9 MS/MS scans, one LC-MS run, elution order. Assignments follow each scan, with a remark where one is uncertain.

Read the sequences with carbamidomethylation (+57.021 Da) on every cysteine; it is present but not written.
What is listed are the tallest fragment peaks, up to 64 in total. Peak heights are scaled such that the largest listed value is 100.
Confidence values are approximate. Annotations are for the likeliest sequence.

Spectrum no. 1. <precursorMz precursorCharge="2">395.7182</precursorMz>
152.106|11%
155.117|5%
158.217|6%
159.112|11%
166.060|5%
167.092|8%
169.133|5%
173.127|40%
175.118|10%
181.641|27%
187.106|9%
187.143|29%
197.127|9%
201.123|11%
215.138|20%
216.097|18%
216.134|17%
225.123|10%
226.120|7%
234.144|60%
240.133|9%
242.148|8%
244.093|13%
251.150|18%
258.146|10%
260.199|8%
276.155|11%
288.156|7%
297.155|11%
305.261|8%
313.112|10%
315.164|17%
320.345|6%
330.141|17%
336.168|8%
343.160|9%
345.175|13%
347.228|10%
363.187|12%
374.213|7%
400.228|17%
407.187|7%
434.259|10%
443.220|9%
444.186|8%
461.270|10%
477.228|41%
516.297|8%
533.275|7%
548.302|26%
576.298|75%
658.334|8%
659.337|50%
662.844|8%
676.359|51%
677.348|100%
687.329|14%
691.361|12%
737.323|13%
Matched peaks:
173.13	internal TV-CO
187.14	a2+
197.13	b2-H2O+
201.12	internal TV
215.14	b2+
216.10	internal NE-CO
216.13	y2-H2O+
234.14	y2+
244.09	internal NE
297.16	internal TVN-H2O
315.16	internal TVN
343.16	internal VNE
345.18	y3-H2O+
363.19	y3+
477.23	y4+
576.30	y5+
659.34	y6-H2O+
677.35	y6+
Top hit: LTVNESK (probable)
PTMs: none; Calculated monoisotopic mass: 789.4232 Da; Backbone bonds with an ion: 5 of 6; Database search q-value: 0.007; Neutral mass: 789.422 Da; Stretches of unproven order: S6-K7

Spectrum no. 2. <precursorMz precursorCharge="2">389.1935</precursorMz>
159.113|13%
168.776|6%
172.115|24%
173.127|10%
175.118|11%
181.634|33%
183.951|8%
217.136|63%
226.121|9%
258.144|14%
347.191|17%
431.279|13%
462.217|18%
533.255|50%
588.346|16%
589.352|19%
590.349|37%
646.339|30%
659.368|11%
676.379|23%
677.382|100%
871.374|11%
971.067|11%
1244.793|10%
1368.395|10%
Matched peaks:
217.14	a2+
258.14	y2-H2O+
347.19	y3+
462.22	y4+
533.26	y5+
646.34	y6+
Top hit: MLADAEK (probable)
PTMs: none; Calculated monoisotopic mass: 776.3738 Da; Backbone bonds with an ion: 4 of 6; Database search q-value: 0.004; Neutral mass: 776.372 Da; Stretches of unproven order: A5-K7

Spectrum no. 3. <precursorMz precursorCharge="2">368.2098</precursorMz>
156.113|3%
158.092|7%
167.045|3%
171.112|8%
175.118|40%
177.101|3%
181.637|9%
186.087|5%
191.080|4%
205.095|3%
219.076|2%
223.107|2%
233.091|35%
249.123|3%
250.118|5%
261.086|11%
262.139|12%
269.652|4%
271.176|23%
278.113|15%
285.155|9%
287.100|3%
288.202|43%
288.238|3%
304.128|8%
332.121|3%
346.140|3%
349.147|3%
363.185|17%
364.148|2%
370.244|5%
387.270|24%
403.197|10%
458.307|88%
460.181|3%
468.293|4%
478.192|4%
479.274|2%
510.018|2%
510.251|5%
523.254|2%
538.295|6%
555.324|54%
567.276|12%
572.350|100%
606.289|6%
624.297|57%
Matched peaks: none made
Top hit: unassigned
Neutral mass: 734.405 Da

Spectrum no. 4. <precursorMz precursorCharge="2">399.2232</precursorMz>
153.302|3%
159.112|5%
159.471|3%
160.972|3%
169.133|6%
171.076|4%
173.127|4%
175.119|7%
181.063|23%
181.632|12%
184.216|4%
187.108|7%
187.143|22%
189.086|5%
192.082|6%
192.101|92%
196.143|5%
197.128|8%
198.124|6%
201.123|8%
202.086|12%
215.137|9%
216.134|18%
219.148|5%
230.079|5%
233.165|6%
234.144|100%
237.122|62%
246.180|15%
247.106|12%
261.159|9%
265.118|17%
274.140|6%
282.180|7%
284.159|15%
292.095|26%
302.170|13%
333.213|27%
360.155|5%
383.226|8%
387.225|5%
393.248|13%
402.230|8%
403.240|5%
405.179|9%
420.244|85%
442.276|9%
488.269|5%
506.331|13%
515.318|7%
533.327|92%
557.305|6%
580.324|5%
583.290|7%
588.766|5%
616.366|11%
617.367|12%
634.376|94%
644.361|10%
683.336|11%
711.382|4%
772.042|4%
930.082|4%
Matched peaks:
159.11	internal SV-CO
173.13	internal IS-CO
187.11	internal SV
187.14	internal TI-CO
197.13	internal TI-H2O
201.12	internal IS
215.14	internal TI
216.13	y2-H2O+
234.14	y2+
237.12	a2+
247.11	b2-H2O+
265.12	b2+
274.14	internal SVS
284.16	internal TIS-H2O
302.17	internal TIS
333.21	y3+
387.23	internal ISVS
402.23	y4-H2O+
420.24	y4+
515.32	y5-H2O+
533.33	y5+
616.37	y6-H2O+
634.38	y6+
Top hit: YTISVSK (probable)
PTMs: none; Calculated monoisotopic mass: 796.4331 Da; Backbone bonds with an ion: 5 of 6; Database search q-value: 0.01; Neutral mass: 796.432 Da; Stretches of unproven order: S6-K7

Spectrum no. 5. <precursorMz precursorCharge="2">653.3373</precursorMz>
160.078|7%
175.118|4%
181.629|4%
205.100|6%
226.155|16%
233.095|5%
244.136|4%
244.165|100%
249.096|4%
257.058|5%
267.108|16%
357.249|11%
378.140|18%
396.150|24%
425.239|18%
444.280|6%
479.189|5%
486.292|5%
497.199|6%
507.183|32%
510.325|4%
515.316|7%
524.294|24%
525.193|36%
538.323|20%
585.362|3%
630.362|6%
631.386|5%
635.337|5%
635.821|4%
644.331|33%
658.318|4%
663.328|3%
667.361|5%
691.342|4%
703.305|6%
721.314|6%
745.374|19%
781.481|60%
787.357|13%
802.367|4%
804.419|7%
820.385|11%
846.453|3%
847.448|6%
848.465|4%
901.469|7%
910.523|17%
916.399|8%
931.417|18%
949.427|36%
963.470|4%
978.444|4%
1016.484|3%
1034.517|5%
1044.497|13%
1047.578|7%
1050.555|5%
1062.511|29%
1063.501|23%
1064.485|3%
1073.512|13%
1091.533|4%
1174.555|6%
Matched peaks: none made
Top hit: unidentified
Neutral mass: 1304.660 Da

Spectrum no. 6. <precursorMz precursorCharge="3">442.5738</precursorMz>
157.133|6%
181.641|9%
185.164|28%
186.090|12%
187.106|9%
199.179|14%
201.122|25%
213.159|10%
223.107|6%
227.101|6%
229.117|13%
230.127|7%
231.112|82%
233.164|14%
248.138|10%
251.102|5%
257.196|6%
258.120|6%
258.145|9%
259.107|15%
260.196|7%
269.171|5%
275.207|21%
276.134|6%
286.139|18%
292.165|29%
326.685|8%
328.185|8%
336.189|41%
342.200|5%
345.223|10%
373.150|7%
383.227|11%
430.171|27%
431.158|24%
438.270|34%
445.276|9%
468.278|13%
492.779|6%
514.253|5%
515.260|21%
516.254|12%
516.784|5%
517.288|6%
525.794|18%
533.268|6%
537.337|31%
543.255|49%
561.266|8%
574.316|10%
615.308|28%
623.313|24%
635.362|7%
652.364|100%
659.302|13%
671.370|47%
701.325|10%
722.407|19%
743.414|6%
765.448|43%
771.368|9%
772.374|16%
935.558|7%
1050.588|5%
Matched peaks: none made
Top hit: unidentified
Neutral mass: 1324.700 Da

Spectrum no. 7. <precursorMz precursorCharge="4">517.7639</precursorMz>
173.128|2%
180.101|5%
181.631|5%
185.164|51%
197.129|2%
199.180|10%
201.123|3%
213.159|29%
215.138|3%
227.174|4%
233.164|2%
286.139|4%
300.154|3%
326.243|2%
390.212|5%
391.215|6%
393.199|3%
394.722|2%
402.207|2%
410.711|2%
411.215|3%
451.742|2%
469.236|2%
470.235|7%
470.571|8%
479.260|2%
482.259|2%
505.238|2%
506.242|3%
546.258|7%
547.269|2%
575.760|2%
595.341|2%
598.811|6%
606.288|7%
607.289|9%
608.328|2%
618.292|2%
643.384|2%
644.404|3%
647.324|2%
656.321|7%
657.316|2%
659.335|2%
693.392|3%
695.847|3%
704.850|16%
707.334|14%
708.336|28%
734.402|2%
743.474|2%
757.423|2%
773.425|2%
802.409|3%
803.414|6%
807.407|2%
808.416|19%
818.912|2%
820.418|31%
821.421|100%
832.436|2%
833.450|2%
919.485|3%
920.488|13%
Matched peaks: none made
Top hit: no confident match
Neutral mass: 2067.026 Da
Part of the spectrum fits: LVLTTDWGK, 2+, precursor 516.79. Ions: b2+ 213.16, b3+ 326.24, y3+ 390.21, y4+ 505.24, y5+ 606.29, y6+ 707.33, y7+ 820.42, y8+ 919.49

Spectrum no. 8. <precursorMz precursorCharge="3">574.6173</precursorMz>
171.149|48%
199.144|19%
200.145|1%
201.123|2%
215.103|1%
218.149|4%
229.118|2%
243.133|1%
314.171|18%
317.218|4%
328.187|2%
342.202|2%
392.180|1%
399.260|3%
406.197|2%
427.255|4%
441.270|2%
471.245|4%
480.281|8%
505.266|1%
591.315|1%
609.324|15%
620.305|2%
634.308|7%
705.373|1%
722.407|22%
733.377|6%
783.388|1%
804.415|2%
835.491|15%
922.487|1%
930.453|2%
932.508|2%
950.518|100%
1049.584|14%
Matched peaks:
392.18	y3-NH3+
Top hit: FNQNGLNQFLHDFK (possible)
Neutral mass: 1720.830 Da

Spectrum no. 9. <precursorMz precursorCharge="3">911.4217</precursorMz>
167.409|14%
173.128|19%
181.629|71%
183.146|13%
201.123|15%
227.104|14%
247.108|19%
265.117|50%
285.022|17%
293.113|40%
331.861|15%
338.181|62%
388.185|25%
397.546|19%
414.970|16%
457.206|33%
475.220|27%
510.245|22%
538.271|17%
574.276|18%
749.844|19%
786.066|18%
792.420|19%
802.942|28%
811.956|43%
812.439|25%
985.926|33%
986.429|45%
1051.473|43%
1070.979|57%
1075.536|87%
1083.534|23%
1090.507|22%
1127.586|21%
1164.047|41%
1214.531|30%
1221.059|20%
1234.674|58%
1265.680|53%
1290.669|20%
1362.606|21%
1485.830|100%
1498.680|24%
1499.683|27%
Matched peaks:
265.12	a2+
293.11	b2+
388.19	b3-H2O+
475.22	b4-H2O+
574.28	b5-H2O+
749.84	y11++
985.93	y16++
986.43	y16++ iso1
1051.47	y8+
1070.98	y18++
1164.05	y20++
1214.53	y9+
1498.68	y11+
1499.68	y11+ iso1
Top hit: EYLSVGISDGNVHFYPCEELFEK (probable)
PTMs: only the fixed ones; Calculated monoisotopic mass: 2731.2476 Da; Backbone bonds with an ion: 7 of 22; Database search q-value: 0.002; Neutral mass: 2731.243 Da; Stretches of unproven order: E1-Y2, S4-V5, G6-I7, S8-V12, H13-F14, P16-K23

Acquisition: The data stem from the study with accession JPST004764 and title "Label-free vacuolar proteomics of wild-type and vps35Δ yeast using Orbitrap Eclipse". Organism(s): Saccharomyces cerevisiae. Digested with trypsin. Data were collected with HCD fragmentation on Orbitrap Eclipse.